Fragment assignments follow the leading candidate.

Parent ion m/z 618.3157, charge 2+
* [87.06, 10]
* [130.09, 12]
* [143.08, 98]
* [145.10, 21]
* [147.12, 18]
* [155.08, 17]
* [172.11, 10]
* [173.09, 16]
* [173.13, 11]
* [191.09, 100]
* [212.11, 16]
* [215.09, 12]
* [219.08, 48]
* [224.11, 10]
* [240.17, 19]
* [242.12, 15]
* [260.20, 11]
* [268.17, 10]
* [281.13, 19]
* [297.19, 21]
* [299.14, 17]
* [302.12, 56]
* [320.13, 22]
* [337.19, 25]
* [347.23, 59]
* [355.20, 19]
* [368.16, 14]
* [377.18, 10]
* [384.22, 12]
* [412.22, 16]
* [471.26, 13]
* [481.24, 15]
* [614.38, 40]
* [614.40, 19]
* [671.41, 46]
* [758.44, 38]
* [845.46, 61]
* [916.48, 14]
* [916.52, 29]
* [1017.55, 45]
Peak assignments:
* 147.12 = y1
* 260.20 = y2
* 347.23 = y3
* 614.38 = y6
* 671.41 = y7
* 758.44 = y8
* 845.46 = y9
* 916.52 = y10
* 1017.55 = y11
* 219.08 = b2
* 320.13 = b3
* 302.12 = b3-H2O
* 191.09 = a2
* 268.17 = internal PGI
* 355.20 = internal PGIS
Sequences that fit:
1. SMTASSGPGISLK, confident
Formula: C51H90N14O19S | Intensity explained: 57% | Stretches of unproven order: S1-M2, P8-I10

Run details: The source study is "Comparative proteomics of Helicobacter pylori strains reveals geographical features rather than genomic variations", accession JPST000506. The sample: organism: Helicobacter pylori. enzyme=trypsin.